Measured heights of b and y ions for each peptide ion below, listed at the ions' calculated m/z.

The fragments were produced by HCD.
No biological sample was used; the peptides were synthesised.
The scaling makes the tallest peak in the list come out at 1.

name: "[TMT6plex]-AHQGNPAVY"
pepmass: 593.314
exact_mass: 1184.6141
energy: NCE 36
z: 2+
mz_array: [182.081, 281.150, 301.207, 312.177, 369.198, 417.725, 438.266, 449.239, 453.243, 566.325, 623.346, 737.389, 834.442, 905.479]
intensity_array: [0.02, 0.03, 0.02, 0.07, 1.00, 0.48, 0.11, 0.02, 0.14, 0.05, 0.05, 0.35, 0.01, 0.04]
ann: ["y1+", "y2+", "b1+", "b4++", "b5++", "b6++", "b2+", "y4+", "b7++", "b3+", "b4+", "b5+", "b6+", "b7+"]

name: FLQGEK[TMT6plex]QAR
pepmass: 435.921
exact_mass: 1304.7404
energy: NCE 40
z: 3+
mz_array: [175.119, 246.156, 261.160, 366.240, 374.215, 389.218, 430.761, 459.272, 523.301, 566.322, 579.843, 917.537]
intensity_array: [1.00, 0.18, 0.08, 0.32, 0.13, 0.02, 0.08, 0.82, 0.77, 0.02, 0.24, 0.07]
ann: ["y1+", "y2+", "b2+", "y4++", "y3+", "b3+", "y5++", "y6++", "y7++", "b8++", "y8++", "y6+"]

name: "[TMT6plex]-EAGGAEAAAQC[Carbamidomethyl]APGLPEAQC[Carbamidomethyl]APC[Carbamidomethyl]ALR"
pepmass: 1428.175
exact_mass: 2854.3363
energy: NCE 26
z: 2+
mz_array: [175.119, 359.213, 430.250, 487.271, 544.293, 615.330, 616.324, 687.361, 744.373, 815.410, 847.391, 886.447, 957.484, 975.450, 1046.487, 1085.542, 1245.573, 1272.582, 1316.610, 1470.684, 1539.741, 1583.769, 1610.778]
intensity_array: [0.27, 0.20, 0.16, 0.08, 0.08, 0.13, 0.46, 0.15, 0.37, 0.38, 0.15, 0.54, 0.32, 0.15, 0.29, 0.37, 0.28, 1.00, 0.88, 0.09, 0.61, 0.50, 0.10]
ann: ["y1+", "b1+", "b2+", "b3+", "b4+", "b5+", "y5+", "y6+", "b6+", "b7+", "y7+", "b8+", "b9+", "y8+", "y9+", "b10+", "b11+", "y11+", "b12+", "b14+", "y14+", "b15+", "y15+"]

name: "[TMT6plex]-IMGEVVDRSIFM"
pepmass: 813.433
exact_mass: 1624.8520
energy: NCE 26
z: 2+
mz_array: [297.127, 343.254, 474.295, 531.316, 565.315, 608.831, 653.344, 660.359, 665.374, 738.908, 759.427, 768.371, 858.496, 867.439, 966.508, 973.523, 1152.572, 1283.612]
intensity_array: [0.24, 0.82, 0.37, 0.07, 0.31, 0.06, 0.74, 0.34, 0.82, 1.00, 0.19, 0.08, 0.21, 0.11, 0.14, 0.53, 0.14, 0.29]
ann: ["y2+", "b1+", "b2+", "b3+", "b8++", "b9++", "y5+", "b4+", "b10++", "b11++", "b5+", "y6+", "b6+", "y7+", "y8+", "b7+", "y10+", "y11+"]

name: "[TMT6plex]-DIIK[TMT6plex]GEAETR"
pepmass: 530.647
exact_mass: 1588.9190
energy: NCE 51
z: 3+
mz_array: [175.119, 276.167, 345.197, 405.209, 458.281, 464.815, 476.246, 493.326, 510.288, 557.847, 571.365, 593.366, 605.289, 662.310]
intensity_array: [0.77, 0.84, 1.00, 0.03, 0.56, 0.05, 0.18, 0.11, 0.02, 0.15, 0.24, 0.03, 0.02, 0.11]
ann: ["y1+", "y2+", "b1+", "y3+", "b2+", "b4++", "y4+", "b5++", "y7++", "b6++", "b3+", "b7++", "y5+", "y6+"]

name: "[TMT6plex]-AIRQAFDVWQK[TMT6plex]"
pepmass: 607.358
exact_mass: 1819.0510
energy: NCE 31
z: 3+
mz_array: [285.700, 301.207, 345.710, 349.729, 376.276, 385.248, 414.291, 458.782, 504.334, 516.295, 565.830, 570.393, 658.869, 690.414, 722.899, 760.433, 789.482, 904.509, 1031.583, 1051.577, 1122.615, 1130.652, 1250.673, 1316.731]
intensity_array: [0.05, 0.02, 0.04, 0.02, 0.18, 0.02, 0.02, 0.03, 0.23, 1.00, 0.15, 0.01, 0.09, 0.23, 0.08, 0.01, 0.37, 0.04, 0.07, 0.02, 0.01, 0.06, 0.01, 0.02]
ann: ["b3++", "b1+", "y3++", "b4++", "y1+", "b5++", "b2+", "b6++", "y2+", "b7++", "b8++", "b3+", "b9++", "y3+", "b10++", "y10++", "y4+", "y5+", "b7+", "y6+", "y7+", "b8+", "y8+", "b9+"]

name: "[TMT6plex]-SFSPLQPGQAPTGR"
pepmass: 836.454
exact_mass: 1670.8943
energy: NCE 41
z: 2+
mz_array: [175.119, 232.140, 317.202, 430.241, 464.271, 501.278, 551.303, 629.337, 648.355, 686.358, 761.440, 783.411, 889.498, 911.469, 1043.572, 1121.606, 1208.638, 1355.707]
intensity_array: [0.53, 0.08, 0.93, 0.39, 0.54, 0.20, 1.00, 0.07, 0.04, 0.12, 0.55, 0.86, 0.46, 0.10, 0.05, 0.39, 0.15, 0.14]
ann: ["y1+", "y2+", "b1+", "y4+", "b2+", "y5+", "b3+", "y6+", "b4+", "y7+", "b5+", "y8+", "b6+", "y9+", "b8+", "y11+", "y12+", "y13+"]